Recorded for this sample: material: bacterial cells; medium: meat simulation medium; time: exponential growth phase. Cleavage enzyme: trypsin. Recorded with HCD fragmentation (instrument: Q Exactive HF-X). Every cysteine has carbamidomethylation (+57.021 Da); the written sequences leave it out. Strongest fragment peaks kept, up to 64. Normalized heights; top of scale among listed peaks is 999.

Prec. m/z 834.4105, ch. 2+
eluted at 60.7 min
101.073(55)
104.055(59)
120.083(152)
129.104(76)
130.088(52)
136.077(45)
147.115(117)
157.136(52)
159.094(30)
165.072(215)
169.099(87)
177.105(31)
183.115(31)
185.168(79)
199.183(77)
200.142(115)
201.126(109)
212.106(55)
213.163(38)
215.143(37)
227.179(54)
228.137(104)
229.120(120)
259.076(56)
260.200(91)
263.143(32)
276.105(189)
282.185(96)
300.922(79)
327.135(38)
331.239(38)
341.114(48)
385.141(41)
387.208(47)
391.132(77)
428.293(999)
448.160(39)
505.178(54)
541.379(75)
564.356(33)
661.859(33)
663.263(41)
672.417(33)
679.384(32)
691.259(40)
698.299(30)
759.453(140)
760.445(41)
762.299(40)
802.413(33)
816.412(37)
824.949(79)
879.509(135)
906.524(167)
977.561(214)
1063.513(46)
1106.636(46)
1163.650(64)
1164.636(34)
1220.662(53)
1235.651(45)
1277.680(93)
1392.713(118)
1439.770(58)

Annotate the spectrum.
147.12 is y1 +K | 260.20 is y2 +I | 331.24 is y3 +A | 428.29 is y4 +P | 541.38 is y5 +I | 672.42 is y6 +M | 759.45 is y7 +S | 906.52 is y8 +F | 977.56 is y9 +A | 1163.65 is y10 +W | 1220.66 is y11 +G | 1277.68 is y12 +G | 1392.71 is y13 +N[Deamidated] | 276.11 is b2 +M[Oxidation]Q | 391.13 is b3 +N[Deamidated] | 448.16 is b4 +G | 505.18 is b5 +G | 691.26 is b6 +W | 762.30 is b7 +A | 129.10 is y1-H2O | 130.09 is y1-NH3 | 212.11 is b2-CH4SO | 259.08 is b2-NH3 | 327.14 is b3-CH4SO | 698.30 is b7-CH4SO | 663.26 is a6 | 802.41 is parent-CH4SO++ | 169.10 is int PA | 282.19 is int IPA | 101.07 is imm Q | 104.06 is imm M | 120.08 is imm F | 159.09 is imm W

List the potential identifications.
{"M[Oxidation]QN[Deamidated]GGWAFSMIPAIK": 0.99}